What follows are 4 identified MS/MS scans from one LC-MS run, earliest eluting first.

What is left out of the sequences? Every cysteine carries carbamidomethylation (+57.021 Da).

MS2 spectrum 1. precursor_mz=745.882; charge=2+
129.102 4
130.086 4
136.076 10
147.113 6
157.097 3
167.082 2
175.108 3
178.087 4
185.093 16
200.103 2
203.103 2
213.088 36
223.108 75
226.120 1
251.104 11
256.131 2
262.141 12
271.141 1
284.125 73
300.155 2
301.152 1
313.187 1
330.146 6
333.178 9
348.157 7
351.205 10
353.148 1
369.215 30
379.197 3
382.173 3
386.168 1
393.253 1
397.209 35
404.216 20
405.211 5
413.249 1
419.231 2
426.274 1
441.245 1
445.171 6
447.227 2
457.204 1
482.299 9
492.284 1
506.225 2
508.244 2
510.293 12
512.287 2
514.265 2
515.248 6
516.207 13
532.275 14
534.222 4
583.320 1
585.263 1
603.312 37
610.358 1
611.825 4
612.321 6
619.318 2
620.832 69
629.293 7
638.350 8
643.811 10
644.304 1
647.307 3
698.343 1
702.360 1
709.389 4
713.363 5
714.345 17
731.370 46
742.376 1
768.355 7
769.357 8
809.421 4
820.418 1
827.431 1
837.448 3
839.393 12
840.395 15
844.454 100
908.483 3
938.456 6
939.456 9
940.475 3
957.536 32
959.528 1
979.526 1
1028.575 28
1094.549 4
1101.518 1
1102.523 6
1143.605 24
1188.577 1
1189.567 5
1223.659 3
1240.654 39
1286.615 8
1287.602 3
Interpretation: SYPDAILQAQAADK
Certainty: 0.99
Next best: none found
Marked peaks: y1 +K = 147.113, y2 +D = 262.141, y3 +A = 333.178, y4 +A = 404.216, y5 +Q = 532.275, y6 +A = 603.312, y7 +Q = 731.370, y8 +L = 844.454, y9 +I = 957.536, y10 +A = 1028.575, y11 +D = 1143.605, y12 +P = 1240.654, y12++ = 620.832, y13++ +Y = 702.360, b2 +SY = 251.104, b3 +P = 348.157, b5 +DA = 534.222, b6 +I = 647.307, y1-H2O = 129.102, y1-NH3 = 130.086, y5-H2O = 514.265, y5-NH3 = 515.248, y7-H2O = 713.363, y7-NH3 = 714.345, y8-NH3 = 827.431, y12-H2O++ = 611.825, y12-NH3++ = 612.321, b3-H2O = 330.146, b4-H2O = 445.171, b5-H2O = 516.207, b6-H2O = 629.293, b7-H2O = 742.376, a2 = 223.108, a5 = 506.225, int PD-CO = 185.093, int QA = 200.103, int PD = 213.088, int AQA = 271.141, int PDA = 284.125, int DAI = 300.155, int LQA = 313.187, int QAAD = 386.168, int PDAI = 397.209, int AILQ = 426.274, int LQAQ = 441.245, int PDAIL = 510.293, int PDAILQ = 638.350, Y immonium = 136.076

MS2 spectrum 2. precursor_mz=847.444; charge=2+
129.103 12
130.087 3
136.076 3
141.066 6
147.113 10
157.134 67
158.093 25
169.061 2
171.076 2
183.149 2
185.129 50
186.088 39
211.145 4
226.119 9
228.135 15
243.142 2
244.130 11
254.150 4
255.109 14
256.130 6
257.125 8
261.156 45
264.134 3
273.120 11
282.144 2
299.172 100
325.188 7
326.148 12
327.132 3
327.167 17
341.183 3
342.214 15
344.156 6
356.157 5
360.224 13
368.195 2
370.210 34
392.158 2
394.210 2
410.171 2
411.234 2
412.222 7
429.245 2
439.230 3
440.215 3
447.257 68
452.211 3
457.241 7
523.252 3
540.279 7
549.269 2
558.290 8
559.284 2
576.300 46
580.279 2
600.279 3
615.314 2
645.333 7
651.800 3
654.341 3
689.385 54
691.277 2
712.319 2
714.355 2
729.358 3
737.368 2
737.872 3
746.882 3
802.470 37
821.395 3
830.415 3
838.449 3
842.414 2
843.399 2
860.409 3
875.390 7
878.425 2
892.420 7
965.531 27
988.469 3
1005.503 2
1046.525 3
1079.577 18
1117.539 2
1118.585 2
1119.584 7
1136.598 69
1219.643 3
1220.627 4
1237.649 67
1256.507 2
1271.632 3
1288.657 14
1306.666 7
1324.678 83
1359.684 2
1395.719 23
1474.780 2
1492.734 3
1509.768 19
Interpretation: AINASTGNYLLESVNK
Certainty: 0.99
Next best: none found
Marked peaks: y1 +K = 147.113, y2 +N = 261.156, y3 +V = 360.224, y4 +S = 447.257, y5 +E = 576.300, y6 +L = 689.385, y7 +L = 802.470, y8 +Y = 965.531, y9 +N = 1079.577, y10 +G = 1136.598, y11 +T = 1237.649, y12 +S = 1324.678, y13 +A = 1395.719, y14 +N = 1509.768, b2 +AI = 185.129, b3 +N = 299.172, b4 +A = 370.210, b5 +S = 457.241, b6 +T = 558.290, b7 +G = 615.314, b8 +N = 729.358, b9 +Y = 892.420, b10 +L = 1005.503, b11 +L = 1118.585, y1-H2O = 129.103, y1-NH3 = 130.087, y2-NH3 = 244.130, y3-H2O = 342.214, y4-H2O = 429.245, y11-H2O = 1219.643, y11-NH3 = 1220.627, y12-H2O = 1306.666, y14-NH3 = 1492.734, b3-NH3 = 282.144, b5-H2O = 439.230, b5-NH3 = 440.215, b6-H2O = 540.279, b9-NH3 = 875.390, b10-NH3 = 988.469, a2 = 157.134, int NA-CO = 158.093, int NA = 186.088, int IN = 228.135, int NAS-H2O = 255.109, int NAS = 273.120, Y immonium = 136.076

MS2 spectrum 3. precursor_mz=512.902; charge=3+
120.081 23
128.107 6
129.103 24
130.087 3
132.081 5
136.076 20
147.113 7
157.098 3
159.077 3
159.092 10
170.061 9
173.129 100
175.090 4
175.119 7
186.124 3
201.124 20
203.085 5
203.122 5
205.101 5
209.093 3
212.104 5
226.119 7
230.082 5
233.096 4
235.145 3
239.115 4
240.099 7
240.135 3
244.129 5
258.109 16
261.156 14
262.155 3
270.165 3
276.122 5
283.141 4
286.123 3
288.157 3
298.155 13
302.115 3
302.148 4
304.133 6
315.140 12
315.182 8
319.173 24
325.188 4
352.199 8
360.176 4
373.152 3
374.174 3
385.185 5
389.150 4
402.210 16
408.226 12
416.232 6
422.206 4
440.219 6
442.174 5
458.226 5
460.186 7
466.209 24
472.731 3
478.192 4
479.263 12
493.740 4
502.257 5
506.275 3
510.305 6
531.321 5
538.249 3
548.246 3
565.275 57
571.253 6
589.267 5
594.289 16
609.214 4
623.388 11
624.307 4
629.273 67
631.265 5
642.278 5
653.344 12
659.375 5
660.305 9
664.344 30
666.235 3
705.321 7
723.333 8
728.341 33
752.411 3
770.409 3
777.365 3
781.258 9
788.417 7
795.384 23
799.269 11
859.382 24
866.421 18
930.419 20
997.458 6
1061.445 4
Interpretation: SISSTMAMVYM[+15.9949]GSR
Certainty: 0.99
Next best: none found
Marked peaks: y1 +R = 175.119, y2 +S = 262.155, y3 +G = 319.173, y4 +M[+15.9949] = 466.209, y5 +Y = 629.273, y5++ = 315.140, y6 +V = 728.341, y7 +M = 859.382, y8 +A = 930.419, b2 +SI = 201.124, b3 +S = 288.157, y3-NH3 = 302.148, y4-CH4SO = 402.210, y5-CH4SO = 565.275, y5-CH4SO++ = 283.141, y6-CH4SO = 664.344, y7-CH4SO = 795.384, y8-CH4SO = 866.421, y9-CH4SO = 997.458, b5-H2O = 458.226, b6-H2O = 589.267, b7-H2O = 660.305, a2 = 173.129, int SST-H2O = 258.109, int SST = 276.122, int TMA-H2O = 286.123, int TMA = 304.133, Y immonium = 136.076

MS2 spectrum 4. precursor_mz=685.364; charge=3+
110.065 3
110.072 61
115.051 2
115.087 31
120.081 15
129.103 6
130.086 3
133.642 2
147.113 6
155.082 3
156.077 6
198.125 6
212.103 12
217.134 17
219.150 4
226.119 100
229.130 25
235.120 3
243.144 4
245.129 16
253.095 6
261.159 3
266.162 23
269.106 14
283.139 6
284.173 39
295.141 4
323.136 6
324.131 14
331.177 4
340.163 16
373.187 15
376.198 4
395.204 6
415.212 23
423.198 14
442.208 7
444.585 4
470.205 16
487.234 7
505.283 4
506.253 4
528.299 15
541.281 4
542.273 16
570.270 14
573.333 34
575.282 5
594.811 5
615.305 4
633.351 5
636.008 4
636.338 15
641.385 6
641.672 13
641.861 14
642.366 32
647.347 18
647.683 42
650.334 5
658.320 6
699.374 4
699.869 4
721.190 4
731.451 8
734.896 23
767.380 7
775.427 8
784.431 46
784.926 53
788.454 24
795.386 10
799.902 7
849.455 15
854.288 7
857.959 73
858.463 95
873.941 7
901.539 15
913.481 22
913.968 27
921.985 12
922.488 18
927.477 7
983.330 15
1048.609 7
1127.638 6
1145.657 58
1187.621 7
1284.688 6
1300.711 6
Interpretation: GGPQFVADHPFLFLIMHK
Certainty: 0.99
Next best: none found
Marked peaks: y1 +K = 147.113, y2 +H = 284.173, y3 +M = 415.212, y4 +I = 528.299, y5 +L = 641.385, y6 +F = 788.454, y7 +L = 901.539, y8 +F = 1048.609, y9 +P = 1145.657, y9++ = 573.333, y10++ +H = 641.861, y11++ +D = 699.374, y12++ +A = 734.896, y13++ +V = 784.431, y14++ +F = 857.959, y15++ +Q = 921.985, y16+++ +P = 647.347, b2 +GG = 115.051, b3 +P = 212.103, b4 +Q = 340.163, b5 +F = 487.234, y1-H2O = 129.103, y1-NH3 = 130.086, y2-H2O = 266.162, y10-NH3++ = 633.351, y13-H2O++ = 775.427, y14-NH3++ = 849.455, y15-NH3++ = 913.481, b4-NH3 = 323.136, b5-NH3 = 470.205, int GP = 155.082, int PQ-CO = 198.125, int PF-CO = 217.134, int PQ = 226.119, int HP = 235.120, int PF = 245.129, int DH = 253.095, int FL = 261.159, int MH = 269.106, int GPQ = 283.139, int ADH = 324.131, int PQF = 373.187, int VADH = 423.198, int PFLF = 505.283, int PQFVAD = 658.320, int PFLFLI = 731.451, H immonium = 110.072, F immonium = 120.081, y13++ iso1 = 784.926, y14++ iso1 = 858.463, y15++ iso1 = 922.488

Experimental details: The sample derives from Homo sapiens. Ion dissociation was performed by HCD.